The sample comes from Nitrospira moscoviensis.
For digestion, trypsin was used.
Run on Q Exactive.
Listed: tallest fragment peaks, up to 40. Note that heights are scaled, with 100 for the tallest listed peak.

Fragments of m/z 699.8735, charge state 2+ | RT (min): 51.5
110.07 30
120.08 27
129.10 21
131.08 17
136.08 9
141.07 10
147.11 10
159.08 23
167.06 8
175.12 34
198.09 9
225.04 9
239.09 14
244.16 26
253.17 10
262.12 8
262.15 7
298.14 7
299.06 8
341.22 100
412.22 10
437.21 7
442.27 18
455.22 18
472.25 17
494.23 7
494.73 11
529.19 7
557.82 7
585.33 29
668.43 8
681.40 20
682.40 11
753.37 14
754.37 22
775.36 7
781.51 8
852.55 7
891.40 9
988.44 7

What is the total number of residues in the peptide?
Peptide length = 14 residues.

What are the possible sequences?
ASGSDEALILTPPK [0.99]

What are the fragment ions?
[(129.10, "y1-H2O"), (131.08, "a2"), (141.07, "b2-H2O"), (147.11, "y1"), (159.08, "b2"), (198.09, "b3-H2O"), (244.16, "y2"), (341.22, "y3"), (442.27, "y4"), (529.19, "b6-H2O"), (668.43, "y6"), (781.51, "y7"), (852.55, "y8")]

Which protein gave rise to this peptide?
Large ribosomal subunit assembly factor BipA (bipA, A0A0K2GJ89), residues 561 to 574.

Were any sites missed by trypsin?
Missed sites: 0.